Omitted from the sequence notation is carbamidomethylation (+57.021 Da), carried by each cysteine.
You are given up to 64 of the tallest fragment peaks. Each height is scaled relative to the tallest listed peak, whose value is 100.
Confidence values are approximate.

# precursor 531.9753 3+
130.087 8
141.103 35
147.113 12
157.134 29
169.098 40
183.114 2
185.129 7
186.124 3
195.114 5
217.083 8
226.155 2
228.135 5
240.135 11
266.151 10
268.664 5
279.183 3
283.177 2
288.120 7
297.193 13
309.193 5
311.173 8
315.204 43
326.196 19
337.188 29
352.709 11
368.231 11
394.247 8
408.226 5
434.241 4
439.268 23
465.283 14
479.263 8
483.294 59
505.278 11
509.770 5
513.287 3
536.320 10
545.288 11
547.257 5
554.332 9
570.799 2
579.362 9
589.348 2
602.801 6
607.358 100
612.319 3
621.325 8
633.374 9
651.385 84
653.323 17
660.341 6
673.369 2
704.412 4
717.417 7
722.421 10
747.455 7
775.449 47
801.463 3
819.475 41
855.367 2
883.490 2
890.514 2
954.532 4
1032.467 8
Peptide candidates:
  KPAAAPAPAPAPAPAPAK, 0.99
Modified residues: none | Molecular formula: C74H120N20O19 | Precursor error: +0.1 ppm | Explained intensity: 78% | Bonds covered: 14 of 17 | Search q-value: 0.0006 | Protein: Myosin light chain 1/3, skeletal muscle isoform (Myl1, P05977) | Position in protein: 9-26 | Order not shown by the fragments: K1-P2, P14-A15, P16-A17
Annotated peaks: y(1)+ at 147.113; y(3)+ at 315.204; y(5)+ at 483.294; y(6)+ at 554.332; y(7)+ at 651.385; y(7)++ at 326.196; y(8)+ at 722.421; y(9)+ at 819.475; y(10)+ at 890.514; b(2)+ at 226.155; b(3)+ at 297.193; b(4)+ at 368.231; b(5)+ at 439.268; b(6)+ at 536.320; b(6)++ at 268.664; b(7)+ at 607.358; b(8)+ at 704.412; b(8)++ at 352.709; b(9)+ at 775.449; y(1)-NH3+ at 130.087; b(3)-H2O+ at 279.183; b(7)-H2O+ at 589.348; a(7)+ at 579.362; a(9)+ at 747.455; internal PA-CO at 141.103; internal PA at 169.098; internal PAA at 240.135; internal PAP at 266.151; internal PAAA at 311.173; internal APAP at 337.188; internal PAAAP at 408.226; internal PAPAP at 434.241; internal PAAAPA at 479.263; internal PAPAPA at 505.278

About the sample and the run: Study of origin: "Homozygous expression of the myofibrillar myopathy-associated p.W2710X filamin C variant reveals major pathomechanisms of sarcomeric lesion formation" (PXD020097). The biological material was derived from Mus musculus. Experimental condition: material: soleus muscle fiber sarcoplasm, laser-microdissected; extract: tryptic digest. The digest was prepared with trypsin. MS instrument: Q Exactive.